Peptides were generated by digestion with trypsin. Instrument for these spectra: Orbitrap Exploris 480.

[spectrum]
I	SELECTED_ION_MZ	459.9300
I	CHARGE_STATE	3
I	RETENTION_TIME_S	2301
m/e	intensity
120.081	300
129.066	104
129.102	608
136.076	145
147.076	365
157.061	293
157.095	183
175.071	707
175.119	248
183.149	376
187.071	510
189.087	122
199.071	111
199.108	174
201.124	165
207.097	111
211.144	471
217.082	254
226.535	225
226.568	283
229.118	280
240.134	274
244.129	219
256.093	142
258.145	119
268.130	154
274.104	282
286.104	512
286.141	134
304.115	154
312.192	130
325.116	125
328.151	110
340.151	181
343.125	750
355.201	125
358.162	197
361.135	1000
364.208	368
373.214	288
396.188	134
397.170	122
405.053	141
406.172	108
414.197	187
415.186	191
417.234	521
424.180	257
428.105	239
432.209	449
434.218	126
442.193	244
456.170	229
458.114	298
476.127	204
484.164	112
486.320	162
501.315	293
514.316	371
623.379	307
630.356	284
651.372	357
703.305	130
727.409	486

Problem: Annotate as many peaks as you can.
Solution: y1 +R = 175.119, y4 +NLV = 501.315, y5 +E = 630.356, y6 +P = 727.409, y6^2 = 364.208, b4 = 514.316, b5 +H = 651.372, y6-H2O^2 = 355.201, a4 = 486.320, a5 = 623.379, imm(F) = 120.081

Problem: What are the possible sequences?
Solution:
* RPIFHPENLVR, 0.99

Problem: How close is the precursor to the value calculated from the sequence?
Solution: Error in ppm: +0.3 (calculated m/z 459.9298).